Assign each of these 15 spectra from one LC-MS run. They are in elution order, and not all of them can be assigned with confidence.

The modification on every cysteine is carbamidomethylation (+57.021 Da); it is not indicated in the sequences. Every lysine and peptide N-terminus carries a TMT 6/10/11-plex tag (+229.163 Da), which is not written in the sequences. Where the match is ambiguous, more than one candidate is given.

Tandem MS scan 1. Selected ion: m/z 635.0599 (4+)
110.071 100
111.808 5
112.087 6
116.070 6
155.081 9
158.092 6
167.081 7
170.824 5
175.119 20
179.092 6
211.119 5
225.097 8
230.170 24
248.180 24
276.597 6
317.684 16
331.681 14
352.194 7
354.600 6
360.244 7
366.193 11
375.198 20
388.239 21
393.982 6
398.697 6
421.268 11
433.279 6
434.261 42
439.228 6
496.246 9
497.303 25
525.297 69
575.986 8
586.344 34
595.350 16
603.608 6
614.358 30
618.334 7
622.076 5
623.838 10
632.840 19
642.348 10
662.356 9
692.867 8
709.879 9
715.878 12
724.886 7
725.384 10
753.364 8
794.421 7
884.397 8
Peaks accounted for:
| m/z | ion |
|---|---|
| 110.071 | imm H |
| 112.087 | imm R-NH3 |
| 155.081 | internal PG |
| 158.092 | y1-NH3 |
| 175.119 | y1 |
| 225.097 | internal HS |
| 230.170 | intact tag |
| 331.681 | b4 2+ |
| 360.244 | a2 |
| 366.193 | b5-H2O 2+ |
| 375.198 | b5 2+ |
| 388.239 | b2 |
| 434.261 | y8 2+ |
| 439.228 | b6 2+ |
| 496.246 | b7 2+ |
| 497.303 | a3 |
| 525.297 | b3 |
| 614.358 | y6 |
| 632.840 | y13-H3PO4 2+ |
| 662.356 | b4 |
| 724.886 | y15-H3PO4 2+ |
| 725.384 | y15-H3PO4 2+ isotope |
Possible peptides:
1. GTHHSQNPSPGSSS(ph)PRPSVVGR (prob. 90%)
Calculated mass: 2536.2135 Da; Share of listed intensity explained: 64%; Bonds covered: 9 of 21; Protein's organism: Homo sapiens

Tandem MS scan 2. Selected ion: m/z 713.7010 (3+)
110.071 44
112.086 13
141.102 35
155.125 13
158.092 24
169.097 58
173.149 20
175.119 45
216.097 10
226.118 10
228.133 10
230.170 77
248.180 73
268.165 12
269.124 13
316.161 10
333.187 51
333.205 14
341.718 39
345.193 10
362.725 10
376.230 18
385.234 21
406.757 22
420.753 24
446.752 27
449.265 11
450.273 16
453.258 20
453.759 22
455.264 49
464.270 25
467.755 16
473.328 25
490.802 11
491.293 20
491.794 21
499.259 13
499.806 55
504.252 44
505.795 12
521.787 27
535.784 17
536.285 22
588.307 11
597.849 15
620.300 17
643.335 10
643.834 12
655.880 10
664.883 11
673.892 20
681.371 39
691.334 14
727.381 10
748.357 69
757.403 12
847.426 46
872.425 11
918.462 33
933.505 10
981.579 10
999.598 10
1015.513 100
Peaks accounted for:
| m/z | ion |
|---|---|
| 112.086 | imm R-NH3 |
| 158.092 | y1-NH3 |
| 175.119 | y1 |
| 216.097 | internal GAS |
| 228.133 | internal AVG |
| 230.170 | intact tag |
| 268.165 | internal VPA |
| 316.161 | y3-NH3 |
| 333.187 | y3 |
| 341.718 | b4-H3PO4 2+ |
| 385.234 | b5-H3PO4 2+ |
| 420.753 | b6-H3PO4 2+ |
| 464.270 | b7-H3PO4 2+ |
| 499.259 | y11-H2O 2+ |
| 504.252 | b7-H2O 2+ |
| 597.849 | b10-H3PO4 2+ |
| 620.300 | y6 |
| 691.334 | y7 |
| 748.357 | y8 |
| 847.426 | y9 |
| 918.462 | y10 |
| 1015.513 | y11 |
Possible peptides:
1. RRAS(ph)SASVPAVGASAEGTR (prob. 90%)
2. RRASS(ph)ASVPAVGASAEGTR (prob. 10%)
Calculated mass: 2138.0796 Da; Share of listed intensity explained: 44%; Bonds covered: 8 of 18; Protein's organism: Homo sapiens

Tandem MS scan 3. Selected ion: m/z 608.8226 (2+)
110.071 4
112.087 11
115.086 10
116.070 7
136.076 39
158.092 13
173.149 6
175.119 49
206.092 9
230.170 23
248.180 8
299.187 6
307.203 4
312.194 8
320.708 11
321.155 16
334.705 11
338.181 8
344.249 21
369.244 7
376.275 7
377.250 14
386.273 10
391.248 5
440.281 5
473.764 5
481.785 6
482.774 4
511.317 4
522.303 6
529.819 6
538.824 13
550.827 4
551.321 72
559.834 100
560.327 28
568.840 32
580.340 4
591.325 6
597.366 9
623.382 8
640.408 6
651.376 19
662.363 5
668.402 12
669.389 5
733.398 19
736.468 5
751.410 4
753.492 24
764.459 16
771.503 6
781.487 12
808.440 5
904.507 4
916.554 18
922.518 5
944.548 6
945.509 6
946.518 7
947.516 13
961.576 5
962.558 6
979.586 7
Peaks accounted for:
| m/z | ion |
|---|---|
| 112.087 | imm R-NH3 |
| 136.076 | imm Y |
| 158.092 | y1-NH3 |
| 175.119 | y1 |
| 230.170 | intact tag |
| 299.187 | b4-H3PO4 2+ |
| 321.155 | y2-NH3 |
| 334.705 | b5-H3PO4 2+ |
| 338.181 | y2 |
| 386.273 | b1 |
| 391.248 | b6-H3PO4 2+ |
| 440.281 | b2-NH3 |
| 511.317 | b3-NH3 |
| 522.303 | y4 |
| 559.834 | parent-H3PO4 2+ |
| 591.325 | y5-H3PO4 |
| 597.366 | b4-H3PO4 |
| 662.363 | y6-H3PO4 |
| 668.402 | b5-H3PO4 |
| 733.398 | y7-H3PO4 |
| 781.487 | b6-H3PO4 |
| 944.548 | b7-H3PO4 |
Possible peptides:
1. RAAS(ph)AIYR (prob. 99%)
Calculated mass: 1215.6328 Da; Share of listed intensity explained: 45%; Bonds covered: 4 of 7; Protein's organism: Homo sapiens

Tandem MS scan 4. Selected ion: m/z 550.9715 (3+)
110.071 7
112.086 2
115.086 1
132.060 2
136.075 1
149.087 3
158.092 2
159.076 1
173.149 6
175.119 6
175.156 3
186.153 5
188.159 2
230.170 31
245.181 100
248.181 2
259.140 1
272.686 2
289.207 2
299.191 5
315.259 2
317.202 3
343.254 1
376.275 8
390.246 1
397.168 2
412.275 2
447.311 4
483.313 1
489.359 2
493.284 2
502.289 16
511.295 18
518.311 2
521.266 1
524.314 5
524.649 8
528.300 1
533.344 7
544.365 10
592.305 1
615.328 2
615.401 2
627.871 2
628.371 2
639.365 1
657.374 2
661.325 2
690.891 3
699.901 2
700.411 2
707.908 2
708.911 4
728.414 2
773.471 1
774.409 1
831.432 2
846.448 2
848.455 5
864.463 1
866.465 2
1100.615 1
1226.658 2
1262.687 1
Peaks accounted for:
| m/z | ion |
|---|---|
| 112.086 | imm R-NH3 |
| 230.170 | intact tag |
| 272.686 | y3 2+ |
| 376.275 | y1 |
| 397.168 | b1 |
| 447.311 | y2 |
| 518.311 | parent-H3PO4 3+ |
| 544.365 | y3 |
| 615.401 | y4 |
| 627.871 | y10 2+ |
| 628.371 | y10 2+ isotope |
| 773.471 | y6 |
Possible peptides:
1. S(ph)PVREGTAPAK (prob. 90%)
Calculated mass: 1649.8908 Da; Share of listed intensity explained: 20%; Bonds covered: 6 of 10; Protein's organism: Homo sapiens

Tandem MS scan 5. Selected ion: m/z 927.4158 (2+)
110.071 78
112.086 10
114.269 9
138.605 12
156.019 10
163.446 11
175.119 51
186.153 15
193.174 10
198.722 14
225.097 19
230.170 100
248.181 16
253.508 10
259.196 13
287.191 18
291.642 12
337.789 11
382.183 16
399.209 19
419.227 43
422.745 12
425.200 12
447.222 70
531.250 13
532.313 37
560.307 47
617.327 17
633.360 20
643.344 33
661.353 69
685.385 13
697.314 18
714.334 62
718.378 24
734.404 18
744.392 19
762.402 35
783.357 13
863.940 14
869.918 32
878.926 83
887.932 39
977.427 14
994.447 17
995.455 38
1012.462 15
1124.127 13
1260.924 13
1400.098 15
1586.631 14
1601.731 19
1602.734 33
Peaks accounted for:
| m/z | ion |
|---|---|
| 110.071 | imm H |
| 112.086 | imm R-NH3 |
| 175.119 | y1 |
| 225.097 | internal HS |
| 230.170 | intact tag |
| 259.196 | a1 |
| 287.191 | b1 |
| 382.183 | y3-NH3 |
| 399.209 | y3 |
| 419.227 | a2 |
| 447.222 | b2 |
| 532.313 | a3 |
| 560.307 | b3 |
| 633.360 | a4 |
| 643.344 | b4-H2O |
| 661.353 | b4 |
| 697.314 | y6-NH3 |
| 714.334 | y6 |
| 734.404 | a5 |
| 744.392 | b5-H2O |
| 762.402 | b5 |
| 783.357 | y7-H3PO4 |
| 994.447 | y9-H3PO4 |
Possible peptides:
1. GCLTTPNS(ph)PSMHSR (prob. 98%)
Calculated mass: 1852.8164 Da; Share of listed intensity explained: 59%; Bonds covered: 8 of 13; Protein's organism: Homo sapiens

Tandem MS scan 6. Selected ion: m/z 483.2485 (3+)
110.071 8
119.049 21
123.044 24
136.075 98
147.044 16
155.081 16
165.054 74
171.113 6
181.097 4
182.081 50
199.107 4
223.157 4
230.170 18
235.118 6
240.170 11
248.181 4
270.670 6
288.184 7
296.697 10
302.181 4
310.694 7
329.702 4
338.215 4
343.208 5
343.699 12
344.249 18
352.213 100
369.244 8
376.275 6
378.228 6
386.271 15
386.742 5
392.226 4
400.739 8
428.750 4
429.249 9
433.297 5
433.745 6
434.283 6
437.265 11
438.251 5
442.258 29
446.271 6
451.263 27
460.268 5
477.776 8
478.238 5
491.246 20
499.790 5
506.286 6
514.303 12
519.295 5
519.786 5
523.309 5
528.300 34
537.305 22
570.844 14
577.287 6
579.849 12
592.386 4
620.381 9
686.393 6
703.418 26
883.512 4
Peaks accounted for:
| m/z | ion |
|---|---|
| 136.075 | imm Y |
| 230.170 | intact tag |
| 376.275 | y1 |
| 386.271 | b1 |
| 433.297 | y2 |
Possible peptides:
1. RSY(ph)SPDGK (prob. 55%)
2. RSYS(ph)PDGK (prob. 25%)
Protein's organism: Homo sapiens

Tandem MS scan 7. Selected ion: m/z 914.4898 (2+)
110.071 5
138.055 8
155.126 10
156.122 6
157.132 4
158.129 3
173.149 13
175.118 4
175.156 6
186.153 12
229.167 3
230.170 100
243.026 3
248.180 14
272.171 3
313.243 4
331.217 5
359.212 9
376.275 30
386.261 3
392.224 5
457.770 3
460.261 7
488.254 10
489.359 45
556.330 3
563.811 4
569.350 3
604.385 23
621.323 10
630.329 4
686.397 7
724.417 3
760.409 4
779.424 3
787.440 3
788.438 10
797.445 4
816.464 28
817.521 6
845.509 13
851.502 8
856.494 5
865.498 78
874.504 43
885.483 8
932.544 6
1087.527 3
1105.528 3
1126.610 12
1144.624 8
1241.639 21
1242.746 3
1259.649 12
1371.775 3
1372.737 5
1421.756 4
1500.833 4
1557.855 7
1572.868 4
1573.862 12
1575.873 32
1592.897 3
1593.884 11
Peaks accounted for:
| m/z | ion |
|---|---|
| 230.170 | intact tag |
| 331.217 | a1 |
| 359.212 | b1 |
| 376.275 | y1 |
| 457.770 | b4-H3PO4 2+ |
| 460.261 | a2 |
| 488.254 | b2 |
| 489.359 | y2 |
| 563.811 | b6-H3PO4 2+ |
| 604.385 | y3 |
| 621.323 | b7-H3PO4 2+ |
| 686.397 | y8-H3PO4 2+ |
| 816.464 | y5 |
| 817.521 | a3 |
| 845.509 | b3 |
| 865.498 | parent-H3PO4 2+ |
| 885.483 | y6-H3PO4 |
| 1126.610 | b6-H3PO4 |
| 1241.639 | b7-H3PO4 |
| 1242.746 | y7-H3PO4 |
| 1371.775 | y8-H3PO4 |
Possible peptides:
1. EEKS(ph)PDDLK (prob. 99%)
Calculated mass: 1826.9635 Da; Share of listed intensity explained: 58%; Bonds covered: 7 of 8; Protein's organism: Homo sapiens

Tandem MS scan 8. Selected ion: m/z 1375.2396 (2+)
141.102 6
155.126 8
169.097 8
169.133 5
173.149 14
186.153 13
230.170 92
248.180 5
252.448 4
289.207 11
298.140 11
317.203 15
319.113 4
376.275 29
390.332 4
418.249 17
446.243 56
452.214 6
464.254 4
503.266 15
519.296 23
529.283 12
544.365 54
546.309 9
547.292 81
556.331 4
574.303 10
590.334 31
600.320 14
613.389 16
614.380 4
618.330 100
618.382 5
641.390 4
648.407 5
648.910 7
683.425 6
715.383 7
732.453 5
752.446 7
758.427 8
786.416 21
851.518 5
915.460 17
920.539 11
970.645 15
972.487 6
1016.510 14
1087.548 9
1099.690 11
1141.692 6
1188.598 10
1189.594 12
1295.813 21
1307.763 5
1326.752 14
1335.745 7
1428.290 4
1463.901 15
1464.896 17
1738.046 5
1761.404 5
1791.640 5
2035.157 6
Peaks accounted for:
| m/z | ion |
|---|---|
| 141.102 | internal AP-CO |
| 169.097 | internal AP |
| 230.170 | intact tag |
| 289.207 | a1 |
| 298.140 | internal PAE |
| 317.203 | b1 |
| 376.275 | y1 |
| 418.249 | a2 |
| 446.243 | b2 |
| 519.296 | a3 |
| 529.283 | b3-H2O |
| 544.365 | y3 |
| 547.292 | b3 |
| 590.334 | a4 |
| 600.320 | b4-H2O |
| 613.389 | y4-H3PO4 |
| 618.330 | b4 |
| 683.425 | internal PVEK |
| 715.383 | b5 |
| 732.453 | y10-H3PO4 2+ |
| 758.427 | a6 |
| 786.416 | b6 |
| 851.518 | internal PAPVEK |
| 915.460 | b7 |
| 970.645 | y5-H3PO4 |
| 1016.510 | b8 |
| 1087.548 | b9 |
| 1099.690 | y6-H3PO4 |
| 1188.598 | b10 |
| 1189.594 | b10 isotope |
| 1295.813 | y8-H3PO4 |
| 1463.901 | y10-H3PO4 |
| 1464.896 | y10-H3PO4 isotope |
Possible peptides:
1. SETAPAETATPAPVEKS(ph)PAK (prob. 99%)
Calculated mass: 2748.4555 Da; Share of listed intensity explained: 79%; Bonds covered: 12 of 19; Protein's organism: Homo sapiens

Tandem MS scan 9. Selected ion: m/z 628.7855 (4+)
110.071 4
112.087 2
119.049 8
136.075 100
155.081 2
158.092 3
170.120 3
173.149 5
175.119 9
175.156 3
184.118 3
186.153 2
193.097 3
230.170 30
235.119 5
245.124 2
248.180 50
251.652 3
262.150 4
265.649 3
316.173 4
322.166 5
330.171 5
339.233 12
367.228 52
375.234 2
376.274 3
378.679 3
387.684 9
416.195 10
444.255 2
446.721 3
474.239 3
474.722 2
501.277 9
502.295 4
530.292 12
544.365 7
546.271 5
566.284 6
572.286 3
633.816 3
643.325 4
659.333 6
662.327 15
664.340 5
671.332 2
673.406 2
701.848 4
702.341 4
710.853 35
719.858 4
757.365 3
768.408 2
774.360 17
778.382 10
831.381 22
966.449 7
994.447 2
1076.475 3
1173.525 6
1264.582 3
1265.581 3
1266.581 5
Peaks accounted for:
| m/z | ion |
|---|---|
| 110.071 | imm H |
| 112.087 | imm R-NH3 |
| 136.075 | imm Y |
| 158.092 | y1-NH3 |
| 175.119 | y1 |
| 184.118 | b1 2+ |
| 230.170 | intact tag |
| 265.649 | b2 2+ |
| 339.233 | a1 |
| 367.228 | b1 |
| 502.295 | a2 |
| 530.292 | b2 |
Possible peptides:
1. HYLDLSHATIEM(ox)Y(ph)TS(ph)IGR (prob. 15%)
2. HYLDLSHATIEM(ox)Y(ph)T(ph)SIGR (prob. 10%)
3. HYLDLS(ph)HATIEM(ox)Y(ph)TSIGR (prob. 5%)
4. HYLDLSHATIEM(ox)YT(ph)S(ph)IGR (prob. 5%)

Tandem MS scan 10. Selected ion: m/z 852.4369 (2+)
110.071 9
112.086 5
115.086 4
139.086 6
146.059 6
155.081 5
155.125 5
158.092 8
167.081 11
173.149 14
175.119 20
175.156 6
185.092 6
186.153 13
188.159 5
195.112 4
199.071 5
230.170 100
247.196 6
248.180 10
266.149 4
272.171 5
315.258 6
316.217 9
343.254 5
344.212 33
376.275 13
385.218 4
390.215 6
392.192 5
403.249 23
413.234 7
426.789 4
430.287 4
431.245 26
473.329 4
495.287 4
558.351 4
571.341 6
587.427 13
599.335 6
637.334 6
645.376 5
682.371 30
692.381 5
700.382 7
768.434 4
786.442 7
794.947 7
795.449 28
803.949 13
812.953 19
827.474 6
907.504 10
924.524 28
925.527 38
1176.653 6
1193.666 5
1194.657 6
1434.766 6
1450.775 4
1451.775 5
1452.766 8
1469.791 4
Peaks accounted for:
| m/z | ion |
|---|---|
| 112.086 | imm R-NH3 |
| 158.092 | y1-NH3 |
| 175.119 | y1 |
| 230.170 | intact tag |
| 316.217 | a1 |
| 344.212 | b1 |
| 385.218 | y3-NH3 |
| 403.249 | a2 |
| 413.234 | b2-H2O |
| 431.245 | b2 |
| 571.341 | a4 |
| 599.335 | b4 |
| 637.334 | internal PPNTLN |
| 682.371 | b5-H3PO4 |
| 827.474 | y7 |
| 907.504 | y8-NH3 |
| 924.524 | y8 |
Possible peptides:
1. NSPAT(ph)PPNTLNLR (prob. 98%)
Calculated mass: 1702.8606 Da; Share of listed intensity explained: 47%; Bonds covered: 6 of 12; Protein's organism: Homo sapiens

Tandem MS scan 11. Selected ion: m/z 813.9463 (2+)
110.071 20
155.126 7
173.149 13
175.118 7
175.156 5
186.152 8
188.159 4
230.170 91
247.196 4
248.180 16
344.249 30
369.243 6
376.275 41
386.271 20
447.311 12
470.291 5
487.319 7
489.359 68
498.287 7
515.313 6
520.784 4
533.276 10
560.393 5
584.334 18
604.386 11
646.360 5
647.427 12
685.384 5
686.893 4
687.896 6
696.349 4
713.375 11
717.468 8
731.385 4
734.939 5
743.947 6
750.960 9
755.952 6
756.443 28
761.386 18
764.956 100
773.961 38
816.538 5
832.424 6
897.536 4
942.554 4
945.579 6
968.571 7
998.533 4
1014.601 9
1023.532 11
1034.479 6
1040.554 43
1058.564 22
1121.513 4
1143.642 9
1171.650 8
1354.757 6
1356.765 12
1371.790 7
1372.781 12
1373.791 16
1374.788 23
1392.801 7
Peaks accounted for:
| m/z | ion |
|---|---|
| 230.170 | intact tag |
| 376.275 | y1 |
| 386.271 | b1 |
| 487.319 | a2 |
| 489.359 | y2 |
| 498.287 | b2-NH3 |
| 515.313 | b2 |
| 520.784 | b7-H3PO4 2+ |
| 584.334 | b3-H3PO4 |
| 604.386 | y3 |
| 713.375 | b4-H3PO4 |
| 717.468 | y4 |
| 764.956 | parent-H3PO4 2+ |
| 816.538 | y5 |
| 945.579 | y6 |
| 1014.601 | y7-H3PO4 |
| 1040.554 | b7-H3PO4 |
| 1121.513 | b7-NH3 |
| 1143.642 | y8-H3PO4 |
Possible peptides:
1. RES(ph)EVLDLK (prob. 99%)
Calculated mass: 1625.8795 Da; Share of listed intensity explained: 51%; Bonds covered: 8 of 8; Protein's organism: Homo sapiens

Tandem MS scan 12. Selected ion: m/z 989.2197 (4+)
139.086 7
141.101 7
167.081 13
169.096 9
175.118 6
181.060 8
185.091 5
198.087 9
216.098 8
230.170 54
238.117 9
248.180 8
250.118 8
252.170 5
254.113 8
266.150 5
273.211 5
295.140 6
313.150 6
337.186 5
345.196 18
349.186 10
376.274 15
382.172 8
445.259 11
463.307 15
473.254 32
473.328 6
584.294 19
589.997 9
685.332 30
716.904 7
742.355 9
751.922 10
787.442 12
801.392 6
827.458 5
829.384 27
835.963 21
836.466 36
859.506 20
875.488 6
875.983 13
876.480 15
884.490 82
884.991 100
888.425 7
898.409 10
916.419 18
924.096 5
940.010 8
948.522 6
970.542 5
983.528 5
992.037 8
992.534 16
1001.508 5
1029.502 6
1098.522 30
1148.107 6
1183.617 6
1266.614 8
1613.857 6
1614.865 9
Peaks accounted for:
| m/z | ion |
|---|---|
| 141.101 | internal PA-CO |
| 167.081 | internal PS-H2O |
| 169.096 | internal PA |
| 185.091 | internal PS |
| 198.087 | internal SQ-H2O |
| 216.098 | internal SQ |
| 230.170 | intact tag |
| 266.150 | internal PPA |
| 295.140 | internal PSQ-H2O |
| 313.150 | internal PSQ |
| 337.186 | internal PPAA |
| 345.196 | b1 |
| 376.274 | y1 |
| 445.259 | a2 |
| 463.307 | y2 |
| 473.254 | b2 |
| 589.997 | y15 3+ |
| 685.332 | b4 |
| 742.355 | b5 |
| 751.922 | y12 2+ |
| 787.442 | y13 2+ |
| 801.392 | a6 |
| 827.458 | y14-NH3 2+ |
| 829.384 | b6 |
| 835.963 | y14 2+ |
| 836.466 | y14 2+ isotope |
| 859.506 | y6 |
| 875.488 | y15-H2O 2+ |
| 875.983 | y15-NH3 2+ |
| 876.480 | y15-NH3 2+ isotope |
| 884.490 | y15 2+ |
| 884.991 | y15 2+ isotope |
| 888.425 | a7 |
| 898.409 | b7-H2O |
| 916.419 | b7 |
| 940.010 | y16-NH3 2+ |
| 948.522 | y16 2+ |
| 970.542 | y7-H2O |
| 983.528 | y17-NH3 2+ |
| 992.037 | y17 2+ |
| 992.534 | y17 2+ isotope |
| 1001.508 | a8 |
| 1029.502 | b8 |
| 1098.522 | b9-H3PO4 |
| 1148.107 | y20 2+ |
| 1266.614 | b11-H3PO4 |
Possible peptides:
1. DQPDGSSLS(ph)PAQS(ph)PSQSQPPAASSLREPGLESK (prob. 95%)
Calculated mass: 3952.8498 Da; Share of listed intensity explained: 84%; Bonds covered: 17 of 32; Protein's organism: Homo sapiens

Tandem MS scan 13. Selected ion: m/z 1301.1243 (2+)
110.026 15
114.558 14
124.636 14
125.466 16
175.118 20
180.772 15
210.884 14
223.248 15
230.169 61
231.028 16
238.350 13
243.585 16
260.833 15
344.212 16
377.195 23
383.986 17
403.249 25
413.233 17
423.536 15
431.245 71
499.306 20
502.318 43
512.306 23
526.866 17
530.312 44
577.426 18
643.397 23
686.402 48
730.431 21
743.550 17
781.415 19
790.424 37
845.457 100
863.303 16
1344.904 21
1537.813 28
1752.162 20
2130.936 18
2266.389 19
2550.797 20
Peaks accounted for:
| m/z | ion |
|---|---|
| 175.118 | y1 |
| 230.169 | intact tag |
| 344.212 | b1 |
| 377.195 | y3 |
| 403.249 | a2 |
| 413.233 | b2-H2O |
| 431.245 | b2 |
| 502.318 | a3 |
| 512.306 | b3-H2O |
| 530.312 | b3 |
| 643.397 | b4 |
| 686.402 | y6 |
| 730.431 | b5 |
| 845.457 | b6 |
Possible peptides:
1. NSVLSDPGLDS(ph)PRTS(ph)PVIMAR (prob. 75%)
2. NSVLSDPGLDS(ph)PRT(ph)SPVIMAR (prob. 5%)
3. NSVLSDPGLDSPRT(ph)S(ph)PVIMAR (prob. 5%)
Protein's organism: Homo sapiens

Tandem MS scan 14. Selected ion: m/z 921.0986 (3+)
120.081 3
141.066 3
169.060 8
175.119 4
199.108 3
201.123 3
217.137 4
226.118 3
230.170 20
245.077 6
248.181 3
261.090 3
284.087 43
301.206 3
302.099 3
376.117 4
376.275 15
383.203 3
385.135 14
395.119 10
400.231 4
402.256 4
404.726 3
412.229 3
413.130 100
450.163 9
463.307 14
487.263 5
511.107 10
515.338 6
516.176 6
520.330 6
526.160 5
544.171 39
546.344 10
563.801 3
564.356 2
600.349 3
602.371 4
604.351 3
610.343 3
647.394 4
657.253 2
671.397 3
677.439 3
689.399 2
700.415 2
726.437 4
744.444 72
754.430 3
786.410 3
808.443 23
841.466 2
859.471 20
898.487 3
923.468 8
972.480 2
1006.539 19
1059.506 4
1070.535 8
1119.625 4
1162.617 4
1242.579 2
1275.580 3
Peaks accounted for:
| m/z | ion |
|---|---|
| 175.119 | y1 |
| 230.170 | intact tag |
| 301.206 | b1 |
| 383.203 | y3-NH3 |
| 400.231 | y3 |
| 402.256 | b2 |
| 487.263 | y4 |
| 515.338 | b3 |
| 600.349 | y5 |
| 602.371 | b4 |
| 671.397 | b5-H2O |
| 689.399 | b5 |
| 786.410 | y7 |
| 859.471 | b7-H3PO4 |
| 972.480 | y9 |
| 1059.506 | y10 |
| 1242.579 | b10 |
| 1275.580 | y12 |
Possible peptides:
1. ATLSSTS(ph)GLDLMSESGEGEISPQR (prob. 40%)
2. ATLSST(ph)SGLDLMSESGEGEISPQR (prob. 40%)

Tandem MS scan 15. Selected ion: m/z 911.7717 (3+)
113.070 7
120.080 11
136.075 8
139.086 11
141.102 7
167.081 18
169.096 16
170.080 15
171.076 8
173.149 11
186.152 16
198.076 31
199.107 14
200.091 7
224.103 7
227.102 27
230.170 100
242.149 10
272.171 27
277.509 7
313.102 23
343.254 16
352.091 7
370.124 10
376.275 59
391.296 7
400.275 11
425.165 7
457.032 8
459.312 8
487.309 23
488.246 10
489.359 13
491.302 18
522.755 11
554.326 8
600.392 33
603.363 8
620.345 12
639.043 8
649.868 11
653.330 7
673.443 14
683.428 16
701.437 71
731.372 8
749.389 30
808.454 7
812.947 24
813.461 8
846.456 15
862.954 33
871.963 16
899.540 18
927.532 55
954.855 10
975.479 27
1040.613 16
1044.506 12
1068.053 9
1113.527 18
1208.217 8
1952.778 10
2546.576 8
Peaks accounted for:
| m/z | ion |
|---|---|
| 230.170 | intact tag |
| 343.254 | b1 |
| 352.091 | internal PSS(ph) |
| 376.275 | y1 |
| 400.275 | b2 |
| 459.312 | a3 |
| 487.309 | b3 |
| 488.246 | y6 2+ |
| 491.302 | y2 |
| 522.755 | y7-H3PO4 2+ |
| 600.392 | b4 |
| 620.345 | y3 |
| 673.443 | a5 |
| 683.428 | b5-H2O |
| 701.437 | b5 |
| 731.372 | y4-H2O |
| 749.389 | y4 |
| 899.540 | a7 |
| 927.532 | b7 |
| 975.479 | y6 |
| 1040.613 | b8 |
| 1044.506 | y7-H3PO4 |
Possible peptides:
1. LGSLTPEIVST(ph)PSS(ph)PEEEDK (prob. 55%)
2. LGSLTPEIVSTPS(ph)S(ph)PEEEDK (prob. 25%)
3. LGSLTPEIVS(ph)TPSS(ph)PEEEDK (prob. 20%)
Protein's organism: Homo sapiens

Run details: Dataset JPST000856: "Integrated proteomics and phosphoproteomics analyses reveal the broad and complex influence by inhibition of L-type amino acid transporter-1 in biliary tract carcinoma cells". Taxon: Homo sapiens. Experimental condition: strain: HuCCT1; material: biliary tract cancer cells; extract: IMAC phosphopeptide enrichment. Cleavage enzyme: trypsin. For these measurements the instrument was Q Exactive.